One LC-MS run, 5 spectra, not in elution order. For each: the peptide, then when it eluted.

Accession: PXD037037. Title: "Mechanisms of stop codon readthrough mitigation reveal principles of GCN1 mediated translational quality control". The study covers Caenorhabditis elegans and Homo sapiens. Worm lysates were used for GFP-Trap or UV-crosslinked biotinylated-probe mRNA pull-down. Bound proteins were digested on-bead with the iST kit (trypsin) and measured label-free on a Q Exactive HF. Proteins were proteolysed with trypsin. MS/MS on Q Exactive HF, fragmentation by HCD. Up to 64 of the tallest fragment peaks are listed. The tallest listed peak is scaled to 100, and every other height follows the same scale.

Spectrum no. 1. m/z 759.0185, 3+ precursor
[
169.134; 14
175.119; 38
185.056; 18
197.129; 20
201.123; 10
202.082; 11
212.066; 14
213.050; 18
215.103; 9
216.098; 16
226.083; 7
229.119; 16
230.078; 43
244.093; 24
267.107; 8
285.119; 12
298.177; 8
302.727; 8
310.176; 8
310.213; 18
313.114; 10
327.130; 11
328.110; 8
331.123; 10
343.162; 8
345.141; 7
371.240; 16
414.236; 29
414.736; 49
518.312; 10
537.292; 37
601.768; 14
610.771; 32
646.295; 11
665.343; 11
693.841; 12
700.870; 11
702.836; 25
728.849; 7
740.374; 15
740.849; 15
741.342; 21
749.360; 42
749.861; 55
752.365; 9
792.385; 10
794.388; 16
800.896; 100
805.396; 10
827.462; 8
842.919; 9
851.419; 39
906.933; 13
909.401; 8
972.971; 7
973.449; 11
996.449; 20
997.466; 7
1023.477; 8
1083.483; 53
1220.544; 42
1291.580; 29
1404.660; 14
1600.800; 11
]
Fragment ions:
- 175.119: y1
- 537.292: y4
- 665.343: y5
- 794.388: y6
- 909.401: y7
- 996.449: y8
- 1083.483: y9
- 1220.544: y10
- 610.771: y10 2+
- 1291.580: y11
- 646.295: y11 2+
- 1404.660: y12
- 702.836: y12 2+
- 752.365: y13 2+
- 1600.800: y14
- 800.896: y14 2+
- 851.419: y15 2+
- 972.971: y17 2+
- 1023.477: y18 2+
- 230.078: b2
- 331.123: b3
- 741.342: b14 2+
- 601.768: y10-H2O 2+
- 693.841: y12-H2O 2+
- 792.385: y14-NH3 2+
- 842.919: y15-NH3 2+
- 906.933: y16-H2O 2+
- 212.066: b2-H2O
- 213.050: b2-NH3
- 313.114: b3-H2O
- 202.082: a2
- 169.134: int(PV-CO)
- 197.129: int(PV)
- 216.098: int(NT)
- 226.083: int(NE-H2O)
- 244.093: int(NE)
- 298.177: int(TPV)
- 310.213: int(PVL)
- 327.130: int(TNE-H2O)
- 345.141: int(TNE)
- 518.312: int(PVLAH)
Ranking:
* DNTNETPVLAHSSDEQPHQR - 99%
RT (min): 40.7

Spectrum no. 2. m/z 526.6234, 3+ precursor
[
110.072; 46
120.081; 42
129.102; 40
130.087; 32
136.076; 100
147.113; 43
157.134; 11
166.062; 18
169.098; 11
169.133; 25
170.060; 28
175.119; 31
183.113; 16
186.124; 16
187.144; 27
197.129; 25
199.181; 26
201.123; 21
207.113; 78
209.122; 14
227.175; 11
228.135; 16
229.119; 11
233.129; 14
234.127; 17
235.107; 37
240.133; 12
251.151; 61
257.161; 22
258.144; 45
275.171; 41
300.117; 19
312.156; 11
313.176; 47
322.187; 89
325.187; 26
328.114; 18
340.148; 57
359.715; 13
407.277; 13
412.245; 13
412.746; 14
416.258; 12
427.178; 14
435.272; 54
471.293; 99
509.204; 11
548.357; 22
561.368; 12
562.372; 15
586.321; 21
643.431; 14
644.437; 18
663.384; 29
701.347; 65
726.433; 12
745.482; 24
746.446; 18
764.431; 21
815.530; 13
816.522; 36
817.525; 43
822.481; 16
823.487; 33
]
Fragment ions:
- 147.113: y1
- 275.171: y2
- 471.293: y4
- 586.321: y5
- 701.347: y6
- 251.151: b2
- 322.187: b3
- 435.272: b4
- 548.357: b5
- 663.384: b6
- 764.431: b7
- 129.102: y1-H2O
- 130.087: y1-NH3
- 257.161: y2-H2O
- 258.144: y2-NH3
- 407.277: a4
- 312.156: int(DPV)
- 325.187: int(PVQ)
- 328.114: int(DDP)
- 110.072: immonium H
Ranking:
* IHAILDTIDDPVQK - 99%
RT (min): 101.5

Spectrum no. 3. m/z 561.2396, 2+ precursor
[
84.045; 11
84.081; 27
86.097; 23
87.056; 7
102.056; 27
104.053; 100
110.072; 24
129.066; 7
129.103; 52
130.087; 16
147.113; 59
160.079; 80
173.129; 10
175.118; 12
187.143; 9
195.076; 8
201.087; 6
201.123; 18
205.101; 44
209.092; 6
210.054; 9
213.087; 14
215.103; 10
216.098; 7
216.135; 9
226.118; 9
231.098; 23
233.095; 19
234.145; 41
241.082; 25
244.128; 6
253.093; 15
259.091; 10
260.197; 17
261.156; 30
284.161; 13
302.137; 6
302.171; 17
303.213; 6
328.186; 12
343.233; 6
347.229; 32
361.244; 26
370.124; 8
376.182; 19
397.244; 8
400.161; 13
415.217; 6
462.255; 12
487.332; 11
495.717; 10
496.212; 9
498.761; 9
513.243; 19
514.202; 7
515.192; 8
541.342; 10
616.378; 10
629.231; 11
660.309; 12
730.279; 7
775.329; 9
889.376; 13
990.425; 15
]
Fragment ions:
- 147.113: y1
- 261.156: y2
- 376.182: y3
- 513.243: y4
- 660.309: y5
- 775.329: y6
- 889.376: y7
- 990.425: y8
- 495.717: y8 2+
- 233.095: b2
- 129.103: y1-H2O
- 130.087: y1-NH3
- 244.128: y2-NH3
- 496.212: y4-NH3
- 205.101: a2
- 400.161: int(DFH)
- 514.202: int(NDFH)
- 84.081: immonium K-NH3
- 87.056: immonium N
- 104.053: immonium M
- 110.072: immonium H
Ranking:
* MTNDFHN[+0.9840]NK - 90%
* MTNDFHNN[+0.9840]K - 10%
RT (min): 15.3

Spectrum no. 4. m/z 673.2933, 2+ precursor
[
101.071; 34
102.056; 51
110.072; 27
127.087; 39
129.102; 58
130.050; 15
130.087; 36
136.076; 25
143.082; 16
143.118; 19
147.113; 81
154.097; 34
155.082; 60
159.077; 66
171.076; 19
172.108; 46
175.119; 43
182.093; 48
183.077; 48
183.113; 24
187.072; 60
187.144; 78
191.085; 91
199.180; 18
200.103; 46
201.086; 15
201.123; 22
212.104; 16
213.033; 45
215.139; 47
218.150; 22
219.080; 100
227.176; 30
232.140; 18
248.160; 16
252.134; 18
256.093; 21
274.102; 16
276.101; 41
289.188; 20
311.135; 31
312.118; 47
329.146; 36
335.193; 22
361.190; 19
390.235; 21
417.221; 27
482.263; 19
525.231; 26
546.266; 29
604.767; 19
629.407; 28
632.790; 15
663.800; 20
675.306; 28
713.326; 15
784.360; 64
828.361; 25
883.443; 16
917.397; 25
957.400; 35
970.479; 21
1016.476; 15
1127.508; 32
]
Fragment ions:
- 147.113: y1
- 218.150: y2
- 289.188: y3
- 390.235: y4
- 713.326: y6
- 828.361: y7
- 957.400: y8
- 1127.508: y10
- 219.080: b2
- 276.101: b3
- 129.102: y1-H2O
- 130.087: y1-NH3
- 201.123: y2-NH3
- 155.082: b2-CH4SO
- 212.104: b3-CH4SO
- 191.085: a2
- 102.056: immonium E
- 136.076: immonium Y
Ranking:
* M[+15.9949]AGIEDC[+57.0215]YTAAK - 99%
RT (min): 50.3

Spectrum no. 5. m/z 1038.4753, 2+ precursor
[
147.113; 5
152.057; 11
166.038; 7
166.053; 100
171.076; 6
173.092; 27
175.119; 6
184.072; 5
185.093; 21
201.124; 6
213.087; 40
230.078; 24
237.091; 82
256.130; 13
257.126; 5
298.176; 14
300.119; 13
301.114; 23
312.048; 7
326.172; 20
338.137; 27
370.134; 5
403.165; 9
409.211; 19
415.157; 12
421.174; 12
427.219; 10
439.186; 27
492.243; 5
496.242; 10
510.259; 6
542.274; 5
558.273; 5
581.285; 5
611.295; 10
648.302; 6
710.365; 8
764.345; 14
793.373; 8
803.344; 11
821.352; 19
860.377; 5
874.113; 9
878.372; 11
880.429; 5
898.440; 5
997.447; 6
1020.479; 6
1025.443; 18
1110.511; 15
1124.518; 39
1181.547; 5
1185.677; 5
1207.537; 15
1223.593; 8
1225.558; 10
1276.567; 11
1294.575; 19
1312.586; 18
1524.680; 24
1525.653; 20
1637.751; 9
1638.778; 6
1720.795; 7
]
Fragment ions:
- 166.053: y1
- 237.091: y2
- 338.137: y3
- 439.186: y4
- 764.345: y7
- 230.078: b2
- 301.114: b3
- 415.157: b4
- 821.352: b8
- 878.372: b9
- 1025.443: b10
- 1124.518: b11
- 1225.558: b12
- 1312.586: b13
- 1524.680: b15
- 1637.751: b16
- 173.092: y2-CH4SO
- 421.174: y4-H2O
- 803.344: b8-H2O
- 1207.537: b12-H2O
- 1294.575: b13-H2O
- 1720.795: b17-H2O
- 997.447: a10
- 185.093: int(SP)
- 201.124: int(VT)
- 213.087: int(PD)
- 300.119: int(SPD)
- 326.172: int(PDI)
- 427.219: int(PDIT)
- 611.295: int(PATHGF)
Ranking:
* NDANPATHGFVTSPDITTAM[+15.9949] - 99%
RT (min): 99.7